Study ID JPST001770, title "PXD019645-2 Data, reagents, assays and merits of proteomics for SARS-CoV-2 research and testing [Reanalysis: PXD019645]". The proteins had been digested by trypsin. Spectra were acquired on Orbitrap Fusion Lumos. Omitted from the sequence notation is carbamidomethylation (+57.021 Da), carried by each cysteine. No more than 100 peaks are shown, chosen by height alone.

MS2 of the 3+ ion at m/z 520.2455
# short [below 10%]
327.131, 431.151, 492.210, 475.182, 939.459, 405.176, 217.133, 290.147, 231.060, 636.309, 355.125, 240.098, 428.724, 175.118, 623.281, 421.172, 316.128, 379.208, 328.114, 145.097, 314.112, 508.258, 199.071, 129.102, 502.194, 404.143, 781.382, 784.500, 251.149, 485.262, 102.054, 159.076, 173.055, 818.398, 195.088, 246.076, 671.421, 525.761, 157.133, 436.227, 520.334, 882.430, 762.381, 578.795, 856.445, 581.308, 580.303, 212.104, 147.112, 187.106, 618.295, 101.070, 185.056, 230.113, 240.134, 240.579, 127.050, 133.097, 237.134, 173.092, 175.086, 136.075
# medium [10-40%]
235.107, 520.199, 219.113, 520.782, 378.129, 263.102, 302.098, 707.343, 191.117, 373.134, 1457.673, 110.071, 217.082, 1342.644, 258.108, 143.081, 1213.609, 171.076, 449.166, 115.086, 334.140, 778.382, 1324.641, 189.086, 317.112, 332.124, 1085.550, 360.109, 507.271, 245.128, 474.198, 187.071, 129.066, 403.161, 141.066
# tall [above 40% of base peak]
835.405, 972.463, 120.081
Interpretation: TDEGALHGAAEANFR
Match probability: 99%
Runners-up: none close
Modified residues: none
Calculated mass: 1557.7172 Da
Precursor mass error: -1.6 ppm
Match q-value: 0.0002
Neutral mass: 1557.715 Da
Interpreted peaks: GA-28 internal (101.070), E immonium (102.054), H immonium (110.071), AA-28 internal (115.086), F immonium (120.081), GA internal (129.066), AA internal (143.081), EG-28 internal (159.076), y1 (175.118), EG internal (187.071), a2 (189.086), HG internal (195.088), b2-18 (199.071), b2 (217.082), EGA-18 internal (240.098), LH internal (251.149), EGA internal (258.108), DEG internal (302.098), b3-18 (328.114), DEGA internal (373.134), GALH internal (379.208), y3 (436.227), y4 (507.271), y11^2 (578.795), y5-18 (618.295), y5 (636.309), y6 (707.343), y7 (778.382), y8 (835.405), y9 (972.463), y10 (1085.550), y12 (1213.609), y13-18 (1324.641), y13 (1342.644), y14 (1457.673)